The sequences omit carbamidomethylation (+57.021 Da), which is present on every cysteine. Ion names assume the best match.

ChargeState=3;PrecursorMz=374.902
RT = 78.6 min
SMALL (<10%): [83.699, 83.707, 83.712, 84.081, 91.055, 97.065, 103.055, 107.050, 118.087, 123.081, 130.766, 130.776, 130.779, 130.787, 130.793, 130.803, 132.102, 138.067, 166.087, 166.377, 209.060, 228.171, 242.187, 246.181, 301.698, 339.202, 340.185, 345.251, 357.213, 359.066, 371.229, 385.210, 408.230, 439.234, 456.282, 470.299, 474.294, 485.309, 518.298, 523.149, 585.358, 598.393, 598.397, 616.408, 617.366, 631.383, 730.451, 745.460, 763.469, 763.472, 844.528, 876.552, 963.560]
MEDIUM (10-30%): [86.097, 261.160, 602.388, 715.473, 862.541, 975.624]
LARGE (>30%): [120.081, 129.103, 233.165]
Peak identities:
  118.09 y1+ +V
  246.18 y2+ +K
  345.25 y3+ +V
  474.29 y4+ +E
  602.39 y5+ +K
  301.70 y5++
  715.47 y6+ +L
  862.54 y7+ +F
  975.62 y8+ +L
  261.16 b2+ +FL
  408.23 b3+ +F
  228.17 y2-H2O+
  456.28 y4-H2O+
  585.36 y5-NH3+
  844.53 y7-H2O+
  233.17 a2+
  242.19 internal LK
  339.20 internal KEV-H2O
  357.21 internal KEV
  371.23 internal LKE
  470.30 internal LKEV
  485.31 internal KEVK
  518.30 internal FLKE
  84.08 K-NH3 immonium
  86.10 L/I immonium
  120.08 F immonium
Top hit: FLFLKEVKV
Confidence in the match: high
Formula: C57H91N11O12; Theoretical neutral mass: 1121.6849 Da; Source protein: LINE-1 type transposase domain-containing protein 1 (L1TD1, Q5T7N2); Position in protein: 357-365; Taxon: Homo sapiens; Precursor neutral mass: 1121.684 Da; Order not fixed by the main ion series: none

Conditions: Sampled organism(s): Homo sapiens. Note that the peptides were measured with no protease digestion. Spectra were acquired on Q Exactive HF.